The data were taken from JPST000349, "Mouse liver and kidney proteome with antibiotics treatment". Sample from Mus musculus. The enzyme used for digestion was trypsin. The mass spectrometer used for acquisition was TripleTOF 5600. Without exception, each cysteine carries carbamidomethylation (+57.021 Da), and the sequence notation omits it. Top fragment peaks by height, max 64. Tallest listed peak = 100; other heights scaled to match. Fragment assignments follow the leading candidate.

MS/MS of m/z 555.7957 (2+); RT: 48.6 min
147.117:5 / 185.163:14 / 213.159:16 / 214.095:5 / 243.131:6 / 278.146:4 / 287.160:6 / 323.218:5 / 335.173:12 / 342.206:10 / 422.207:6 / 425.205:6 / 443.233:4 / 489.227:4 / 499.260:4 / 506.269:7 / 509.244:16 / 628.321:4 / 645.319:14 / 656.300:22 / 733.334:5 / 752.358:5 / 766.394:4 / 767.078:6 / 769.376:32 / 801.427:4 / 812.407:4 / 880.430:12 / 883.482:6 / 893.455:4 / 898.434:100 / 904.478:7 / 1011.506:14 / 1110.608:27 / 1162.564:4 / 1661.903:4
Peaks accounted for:
- y3+, 335.173
- y4+, 422.207
- y5+, 509.244
- y6+, 656.300
- y7+, 769.376
- y8+, 898.434
- y9+, 1011.506
- y9++, 506.269
- b2+, 213.159
- b3+, 342.206
- y7-NH3+, 752.358
- y8-H2O+, 880.430
- a2+, 185.163
Matches:
1) VLELFSSGMK (confidence 99%)
Mods: none; Monoisotopic mass: 1109.5791 Da; Mass error: -2.0 ppm; Intensity explained: 65%; Cleavages seen: 7 of 9; From protein: N-acetyltransferase family 8 member 2 (Nat8f2, Q8CHQ9); Position in protein: 17-26; Stretches of unproven order: G8-K10